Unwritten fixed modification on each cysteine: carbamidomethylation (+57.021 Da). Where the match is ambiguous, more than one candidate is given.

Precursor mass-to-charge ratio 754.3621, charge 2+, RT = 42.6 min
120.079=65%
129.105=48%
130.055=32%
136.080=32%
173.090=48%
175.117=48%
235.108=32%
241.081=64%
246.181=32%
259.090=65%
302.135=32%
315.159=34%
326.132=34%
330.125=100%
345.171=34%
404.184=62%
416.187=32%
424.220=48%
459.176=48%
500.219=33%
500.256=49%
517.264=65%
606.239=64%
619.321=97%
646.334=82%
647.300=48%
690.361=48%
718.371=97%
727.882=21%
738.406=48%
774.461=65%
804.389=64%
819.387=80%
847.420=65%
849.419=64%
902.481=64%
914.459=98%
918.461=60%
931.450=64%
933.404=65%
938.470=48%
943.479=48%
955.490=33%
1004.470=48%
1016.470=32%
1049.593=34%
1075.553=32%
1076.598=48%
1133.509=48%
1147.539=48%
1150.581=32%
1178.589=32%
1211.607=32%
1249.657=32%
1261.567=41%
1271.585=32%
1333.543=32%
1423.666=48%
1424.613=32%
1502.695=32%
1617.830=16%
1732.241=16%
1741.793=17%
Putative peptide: [Acetyl]-SEAEFQKAAEEVK
How sure: 0.99
Other contenders: none
Formula: C65H102N16O25
Monoisotopic mass: 1506.7202 Da
Precursor error: -7.0 ppm
Explained intensity: 27%
Bond coverage: 8 of 12
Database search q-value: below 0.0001
Stretches of unproven order: S1-E2, Q6-K7, V12-K13
Assignments:
120.079=65% "imm(F)"
129.105=48% "?"
130.055=32% "?"
136.080=32% "?"
173.090=48% "?"
175.117=48% "?"
235.108=32% "?"
241.081=64% "b2-H2O"
246.181=32% "y2"
259.090=65% "b2"
302.135=32% "a3"
315.159=34% "y6-NH3^2"
326.132=34% "?"
330.125=100% "b3"
345.171=34% "?"
404.184=62% "?"
416.187=32% "?"
424.220=48% "?"
459.176=48% "b4"
500.219=33% "?"
500.256=49% "?"
517.264=65% "?"
606.239=64% "b5"
619.321=97% "?"
646.334=82% "y6"
647.300=48% "?"
690.361=48% "?"
718.371=97% "?"
727.882=21% "?"
738.406=48% "?"
774.461=65% "?"
804.389=64% "?"
819.387=80% "?"
847.420=65% "?"
849.419=64% "?"
902.481=64% "y8"
914.459=98% "?"
918.461=60% "?"
931.450=64% "?"
933.404=65% "?"
938.470=48% "?"
943.479=48% "?"
955.490=33% "?"
1004.470=48% "b9"
1016.470=32% "?"
1049.593=34% "?"
1075.553=32% "?"
1076.598=48% "?"
1133.509=48% "b10"
1147.539=48% "?"
1150.581=32% "?"
1178.589=32% "y10"
1211.607=32% "?"
1249.657=32% "y11"
1261.567=41% "?"
1271.585=32% "?"
1333.543=32% "?"
1423.666=48% "?"
1424.613=32% "?"
1502.695=32% "?"
1617.830=16% "?"
1732.241=16% "?"
1741.793=17% "?"

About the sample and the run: Organism: Cyprinus carpio. Sample conditions: material: skin mucus; treatment: Ichthyophthirius multifiliis exposure by cohabitation; time: 1 day post-exposure; group: exposed 1 day. enzyme=trypsin. Instrument for these spectra: TripleTOF 5600.